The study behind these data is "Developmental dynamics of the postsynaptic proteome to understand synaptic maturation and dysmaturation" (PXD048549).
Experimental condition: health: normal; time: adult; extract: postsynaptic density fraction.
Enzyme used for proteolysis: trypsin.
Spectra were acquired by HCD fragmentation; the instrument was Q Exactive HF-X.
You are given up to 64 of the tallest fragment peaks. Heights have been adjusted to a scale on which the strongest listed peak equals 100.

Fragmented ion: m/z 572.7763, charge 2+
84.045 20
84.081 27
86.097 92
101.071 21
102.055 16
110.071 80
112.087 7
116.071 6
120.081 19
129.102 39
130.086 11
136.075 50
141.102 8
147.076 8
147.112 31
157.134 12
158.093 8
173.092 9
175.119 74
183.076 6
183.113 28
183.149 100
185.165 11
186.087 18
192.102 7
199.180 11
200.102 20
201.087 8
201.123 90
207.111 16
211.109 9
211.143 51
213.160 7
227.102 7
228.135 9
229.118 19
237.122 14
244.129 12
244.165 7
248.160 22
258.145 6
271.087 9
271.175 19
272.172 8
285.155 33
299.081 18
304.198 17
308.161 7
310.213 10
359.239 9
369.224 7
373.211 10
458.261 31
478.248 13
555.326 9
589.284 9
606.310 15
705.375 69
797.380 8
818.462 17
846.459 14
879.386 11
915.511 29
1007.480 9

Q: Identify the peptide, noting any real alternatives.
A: HC[+58.0055]TTLGDALR
P(correct): 0.98

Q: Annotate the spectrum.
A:
m/z 86.097: L/I immonium
m/z 110.071: H immonium
m/z 112.087: R-NH3 immonium
m/z 158.093: y1-NH3
m/z 175.119: y1
m/z 271.087: a2
m/z 271.175: y2-NH3
m/z 299.081: b2
m/z 359.239: y3
m/z 373.211: y7++
m/z 846.459: y8
m/z 1007.480: y9

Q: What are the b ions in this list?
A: b2.

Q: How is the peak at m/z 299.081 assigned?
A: Ion b2 is the peak at m/z 299.081: the first 2 residues (HC), charge 1+.

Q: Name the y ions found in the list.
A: y1, y3, y7, y8 and y9.

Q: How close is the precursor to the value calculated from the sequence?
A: The theoretical m/z is 572.7744, which gives an error of +3.3 ppm.